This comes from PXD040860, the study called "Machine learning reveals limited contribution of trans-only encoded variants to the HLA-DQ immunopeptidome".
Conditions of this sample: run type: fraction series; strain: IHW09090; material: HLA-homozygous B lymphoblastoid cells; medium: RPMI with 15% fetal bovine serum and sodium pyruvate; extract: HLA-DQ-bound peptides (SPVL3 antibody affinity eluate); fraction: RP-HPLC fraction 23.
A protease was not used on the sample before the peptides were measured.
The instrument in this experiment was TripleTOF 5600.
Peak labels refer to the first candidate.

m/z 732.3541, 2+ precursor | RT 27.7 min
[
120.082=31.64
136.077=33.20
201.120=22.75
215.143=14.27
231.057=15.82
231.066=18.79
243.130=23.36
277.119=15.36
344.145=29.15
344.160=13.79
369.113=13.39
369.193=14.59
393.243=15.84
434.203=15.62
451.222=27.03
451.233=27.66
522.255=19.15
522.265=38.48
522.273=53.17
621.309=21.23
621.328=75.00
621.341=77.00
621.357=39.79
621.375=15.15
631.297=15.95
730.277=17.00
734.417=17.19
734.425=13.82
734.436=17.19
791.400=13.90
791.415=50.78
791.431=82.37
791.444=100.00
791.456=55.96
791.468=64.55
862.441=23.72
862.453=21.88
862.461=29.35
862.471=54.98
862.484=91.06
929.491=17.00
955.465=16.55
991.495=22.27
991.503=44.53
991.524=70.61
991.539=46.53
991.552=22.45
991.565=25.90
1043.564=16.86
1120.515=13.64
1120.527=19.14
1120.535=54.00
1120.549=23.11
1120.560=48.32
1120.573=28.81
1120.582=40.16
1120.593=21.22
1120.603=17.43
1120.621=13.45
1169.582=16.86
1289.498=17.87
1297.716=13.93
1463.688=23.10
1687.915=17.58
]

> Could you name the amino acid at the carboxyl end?
Phenylalanine, written F.

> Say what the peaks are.
mz,ion
451.233,y3+
522.265,y4+
621.341,y5+
734.417,y6+
791.444,y7+
862.484,y8+
991.524,y9+
1120.560,y10+
231.057,b2+
344.145,b3+
730.277,b7+
1169.582,b11+
277.119,y2-H2O+
434.203,y3-NH3+
120.082,immonium F

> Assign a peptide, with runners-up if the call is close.
DDIEEAGIVAREF (0.99)